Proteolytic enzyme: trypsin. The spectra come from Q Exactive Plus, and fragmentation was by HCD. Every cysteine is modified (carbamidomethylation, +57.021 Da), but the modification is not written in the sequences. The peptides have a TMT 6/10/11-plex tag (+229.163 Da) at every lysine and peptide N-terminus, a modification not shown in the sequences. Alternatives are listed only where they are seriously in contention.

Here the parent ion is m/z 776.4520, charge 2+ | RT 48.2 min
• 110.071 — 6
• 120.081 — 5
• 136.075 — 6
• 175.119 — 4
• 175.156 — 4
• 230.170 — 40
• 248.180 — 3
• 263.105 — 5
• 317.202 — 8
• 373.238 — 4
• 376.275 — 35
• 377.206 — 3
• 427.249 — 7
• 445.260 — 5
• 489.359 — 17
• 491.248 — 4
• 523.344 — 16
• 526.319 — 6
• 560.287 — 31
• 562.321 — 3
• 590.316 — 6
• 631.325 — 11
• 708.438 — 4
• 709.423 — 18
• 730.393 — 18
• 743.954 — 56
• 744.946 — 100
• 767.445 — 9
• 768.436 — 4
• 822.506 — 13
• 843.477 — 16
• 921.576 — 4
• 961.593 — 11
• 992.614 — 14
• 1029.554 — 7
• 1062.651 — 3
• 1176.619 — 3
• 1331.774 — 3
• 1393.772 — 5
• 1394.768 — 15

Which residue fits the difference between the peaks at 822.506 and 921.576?
Observed 99.070, residue mass 99.068, matched to valine (V).

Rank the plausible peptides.
SQDAVLWFK
Confidence: high

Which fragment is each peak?
y1 (376.275) | y2 (523.344) | y3 (709.423) | y4 (822.506) | y5 (921.576) | y6 (992.614) | b1 (317.202) | b2 (445.260) | b3 (560.287) | b4 (631.325) | b5 (730.393) | b6 (843.477) | b7 (1029.554) | b8 (1176.619) | b2-H2O (427.249) | precursor-H2O^2+ (767.445) | Imm-F (120.081) | cleaved tag (230.170)